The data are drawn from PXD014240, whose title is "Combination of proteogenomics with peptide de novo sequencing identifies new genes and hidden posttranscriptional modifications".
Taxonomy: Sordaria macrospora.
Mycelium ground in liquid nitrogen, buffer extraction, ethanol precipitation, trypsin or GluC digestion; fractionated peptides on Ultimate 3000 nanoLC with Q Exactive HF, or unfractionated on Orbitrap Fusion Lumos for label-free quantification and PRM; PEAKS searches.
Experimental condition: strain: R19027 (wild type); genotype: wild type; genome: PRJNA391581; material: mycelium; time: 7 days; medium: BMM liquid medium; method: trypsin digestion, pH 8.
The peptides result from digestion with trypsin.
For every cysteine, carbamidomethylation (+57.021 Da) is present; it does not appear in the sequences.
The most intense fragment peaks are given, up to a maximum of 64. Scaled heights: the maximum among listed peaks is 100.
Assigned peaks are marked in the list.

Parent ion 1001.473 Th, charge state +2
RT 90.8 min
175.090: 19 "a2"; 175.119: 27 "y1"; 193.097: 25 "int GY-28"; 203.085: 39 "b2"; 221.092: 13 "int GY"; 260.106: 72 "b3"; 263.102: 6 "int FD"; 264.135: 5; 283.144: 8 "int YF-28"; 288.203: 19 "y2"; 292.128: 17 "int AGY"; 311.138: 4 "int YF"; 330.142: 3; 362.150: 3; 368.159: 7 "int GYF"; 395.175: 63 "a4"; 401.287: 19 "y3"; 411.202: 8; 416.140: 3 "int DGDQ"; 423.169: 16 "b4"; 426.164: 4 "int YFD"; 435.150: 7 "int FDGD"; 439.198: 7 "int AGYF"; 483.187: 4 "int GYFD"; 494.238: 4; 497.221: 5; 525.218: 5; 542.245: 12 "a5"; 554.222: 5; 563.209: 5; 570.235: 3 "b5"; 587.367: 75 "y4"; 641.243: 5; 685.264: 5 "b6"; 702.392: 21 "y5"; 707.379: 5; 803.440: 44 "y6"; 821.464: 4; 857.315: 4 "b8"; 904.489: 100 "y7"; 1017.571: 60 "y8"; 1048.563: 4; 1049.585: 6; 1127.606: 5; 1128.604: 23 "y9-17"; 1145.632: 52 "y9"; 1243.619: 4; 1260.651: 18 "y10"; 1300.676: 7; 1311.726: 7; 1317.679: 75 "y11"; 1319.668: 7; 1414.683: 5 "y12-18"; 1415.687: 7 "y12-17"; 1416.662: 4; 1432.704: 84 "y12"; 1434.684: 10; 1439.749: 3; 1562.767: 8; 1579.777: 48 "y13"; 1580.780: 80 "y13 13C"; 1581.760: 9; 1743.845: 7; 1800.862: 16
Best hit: MAGYFDGDQLTTDWLLR
Probability: 99%
Cleavages seen: 15 of 16
Measured neutral mass: 2000.931 Da
Order taken from the database: M1-A2